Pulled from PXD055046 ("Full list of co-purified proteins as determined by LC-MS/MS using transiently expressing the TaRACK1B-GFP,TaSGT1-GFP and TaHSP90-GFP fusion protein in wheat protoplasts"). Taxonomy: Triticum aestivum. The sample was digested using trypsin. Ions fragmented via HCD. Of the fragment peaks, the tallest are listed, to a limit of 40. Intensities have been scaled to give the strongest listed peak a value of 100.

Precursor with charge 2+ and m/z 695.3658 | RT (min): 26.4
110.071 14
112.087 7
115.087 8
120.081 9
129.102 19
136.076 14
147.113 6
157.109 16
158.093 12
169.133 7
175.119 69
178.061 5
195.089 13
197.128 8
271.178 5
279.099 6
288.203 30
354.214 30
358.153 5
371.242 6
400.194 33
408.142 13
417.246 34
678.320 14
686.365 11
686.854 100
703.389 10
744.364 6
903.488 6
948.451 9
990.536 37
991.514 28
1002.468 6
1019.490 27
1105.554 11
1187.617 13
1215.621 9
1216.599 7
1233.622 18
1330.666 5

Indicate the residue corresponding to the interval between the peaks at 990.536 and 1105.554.
With a residue mass of 115.027, aspartate (D) matches the gap of 115.018.

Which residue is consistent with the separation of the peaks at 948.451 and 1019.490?
Observed 71.039, residue mass 71.037, matched to alanine (A).

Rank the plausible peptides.
RQDSSIGFGAPVR
Certainty: confident

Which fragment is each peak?
m/z 112.087: R-NH3 immonium
m/z 120.081: F immonium
m/z 157.109: y1-H2O
m/z 158.093: y1-NH3
m/z 169.133: int(PV-CO)
m/z 175.119: y1
m/z 197.128: int(PV)
m/z 354.214: y3-NH3
m/z 371.242: y3
m/z 400.194: b3
m/z 686.365: precursor-H2O++
m/z 686.854: precursor-NH3++
m/z 703.389: y7
m/z 744.364: b7
m/z 948.451: b9
m/z 990.536: y10
m/z 1002.468: b10-NH3
m/z 1019.490: b10
m/z 1105.554: y11
m/z 1187.617: a12
m/z 1215.621: b12
m/z 1216.599: y12-NH3
m/z 1233.622: y12

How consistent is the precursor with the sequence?
Compared with the calculated m/z (695.3653), the error amounts to +0.7 ppm.

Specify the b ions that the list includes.
b3, b7, b9, b10 and b12.